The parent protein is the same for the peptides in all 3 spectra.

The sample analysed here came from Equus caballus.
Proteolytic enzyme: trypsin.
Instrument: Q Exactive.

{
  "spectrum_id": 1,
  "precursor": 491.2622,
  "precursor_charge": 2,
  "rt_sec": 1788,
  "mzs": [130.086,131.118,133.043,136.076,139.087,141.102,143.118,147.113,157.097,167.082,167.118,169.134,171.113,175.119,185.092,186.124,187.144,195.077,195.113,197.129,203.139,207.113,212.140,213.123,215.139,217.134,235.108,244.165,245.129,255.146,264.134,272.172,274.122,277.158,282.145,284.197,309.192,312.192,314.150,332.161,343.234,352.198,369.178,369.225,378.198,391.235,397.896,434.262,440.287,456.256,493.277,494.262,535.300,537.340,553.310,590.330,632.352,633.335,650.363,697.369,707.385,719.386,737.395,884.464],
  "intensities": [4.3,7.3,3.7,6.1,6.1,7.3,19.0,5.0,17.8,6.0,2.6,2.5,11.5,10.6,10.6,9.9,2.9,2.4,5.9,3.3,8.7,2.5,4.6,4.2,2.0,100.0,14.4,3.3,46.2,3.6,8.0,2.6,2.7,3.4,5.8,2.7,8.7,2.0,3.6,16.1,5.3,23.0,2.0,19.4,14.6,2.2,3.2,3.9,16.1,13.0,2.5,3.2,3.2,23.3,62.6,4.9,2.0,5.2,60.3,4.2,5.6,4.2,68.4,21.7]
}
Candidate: PFSPPSPPR
Est. probability: 0.99
What each peak is: 175.119 y1, 272.172 y2, 369.225 y3, 456.256 y4, 553.310 y5, 277.158 y5^2, 650.363 y6, 737.395 y7, 884.464 y8, 245.129 b2, 332.161 b3, 255.146 y2-NH3, 352.198 y3-NH3, 535.300 y5-H2O, 632.352 y6-H2O, 633.335 y6-NH3, 719.386 y7-H2O, 314.150 b3-H2O, 217.134 a2, 157.097 internal SP-CO, 167.082 internal SP-H2O, 167.118 internal PP-CO, 185.092 internal SP, 195.113 internal PP, 207.113 internal FS-CO, 235.108 internal FS, 264.134 internal SPP-H2O, 282.145 internal SPP, 369.178 internal SPPS

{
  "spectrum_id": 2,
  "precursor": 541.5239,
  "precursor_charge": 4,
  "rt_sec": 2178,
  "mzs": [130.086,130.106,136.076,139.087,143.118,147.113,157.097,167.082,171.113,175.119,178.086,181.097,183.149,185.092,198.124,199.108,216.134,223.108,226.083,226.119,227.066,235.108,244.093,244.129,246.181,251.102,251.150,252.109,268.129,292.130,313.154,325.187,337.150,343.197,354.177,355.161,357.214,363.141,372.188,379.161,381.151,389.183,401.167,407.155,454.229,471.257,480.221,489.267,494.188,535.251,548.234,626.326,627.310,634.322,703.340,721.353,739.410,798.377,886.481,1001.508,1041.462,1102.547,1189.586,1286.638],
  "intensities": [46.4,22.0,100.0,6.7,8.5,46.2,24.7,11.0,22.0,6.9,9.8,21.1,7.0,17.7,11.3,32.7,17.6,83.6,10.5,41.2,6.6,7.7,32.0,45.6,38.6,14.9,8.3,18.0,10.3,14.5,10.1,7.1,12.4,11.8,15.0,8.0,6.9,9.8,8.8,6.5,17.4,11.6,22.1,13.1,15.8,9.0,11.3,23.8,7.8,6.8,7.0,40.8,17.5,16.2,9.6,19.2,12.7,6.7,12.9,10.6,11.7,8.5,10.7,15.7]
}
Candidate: (+57.02)-VSYQDKVPSTDFLHNEVK
Est. probability: 0.90
What each peak is: 147.113 y1, 246.181 y2, 489.267 y4, 626.326 y5, 739.410 y6, 886.481 y7, 1001.508 y8, 1102.547 y9, 1189.586 y10, 1286.638 y11, 157.097 b1, 244.129 b2, 535.251 b4, 130.086 y1-NH3, 357.214 y3-H2O, 471.257 y4-H2O, 226.119 b2-H2O, 389.183 b3-H2O, 216.134 a2, 167.082 internal PS-H2O, 185.092 internal PS, 223.108 internal SY-CO, 244.093 internal QD, 251.102 internal SY, 251.150 internal LH, 252.109 internal HN, 292.130 internal YQ, 343.197 internal DKV, 363.141 internal HNE-H2O, 372.188 internal QDK, 379.161 internal SYQ, 381.151 internal HNE, 401.167 internal PSTD, 407.155 internal YQD, 480.221 internal HNEV, 494.188 internal SYQD, 548.234 internal PSTDF, 136.076 imm. Y

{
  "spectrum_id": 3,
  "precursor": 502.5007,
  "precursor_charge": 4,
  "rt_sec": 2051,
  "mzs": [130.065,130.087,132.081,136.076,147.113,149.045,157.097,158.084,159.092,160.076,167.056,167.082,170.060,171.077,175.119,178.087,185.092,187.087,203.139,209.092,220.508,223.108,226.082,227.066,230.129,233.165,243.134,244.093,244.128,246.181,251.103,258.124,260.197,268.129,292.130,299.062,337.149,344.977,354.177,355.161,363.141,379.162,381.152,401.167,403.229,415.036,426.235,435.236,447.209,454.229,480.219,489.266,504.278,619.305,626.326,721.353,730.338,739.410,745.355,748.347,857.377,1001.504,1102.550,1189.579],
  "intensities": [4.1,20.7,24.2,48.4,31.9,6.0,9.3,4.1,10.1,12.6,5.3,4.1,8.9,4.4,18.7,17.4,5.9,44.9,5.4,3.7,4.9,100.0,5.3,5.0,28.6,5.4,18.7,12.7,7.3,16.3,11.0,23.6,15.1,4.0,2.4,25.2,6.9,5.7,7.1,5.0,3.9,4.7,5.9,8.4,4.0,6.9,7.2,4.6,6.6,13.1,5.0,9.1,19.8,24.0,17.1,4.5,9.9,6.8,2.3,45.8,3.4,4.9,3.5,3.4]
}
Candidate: SYQDKVPSTDFLHNEVK
Est. probability: 0.99
What each peak is: 147.113 y1, 246.181 y2, 489.266 y4, 626.326 y5, 739.410 y6, 1001.504 y8, 1102.550 y9, 1189.579 y10, 251.103 b2, 379.162 b3, 721.353 b6, 130.087 y1-NH3, 223.108 a2, 363.141 internal HNE-H2O, 381.152 internal HNE, 401.167 internal PSTD, 480.219 internal HNEV, 136.076 imm. Y

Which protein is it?
SMB domain-containing protein (F6VTD3).

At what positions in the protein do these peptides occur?
PFSPPSPPR (141-149), VSYQDKVPSTDFLHNEVK (291-308), SYQDKVPSTDFLHNEVK (292-308).

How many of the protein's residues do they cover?
Covered: 27 of 374 residues = 7%.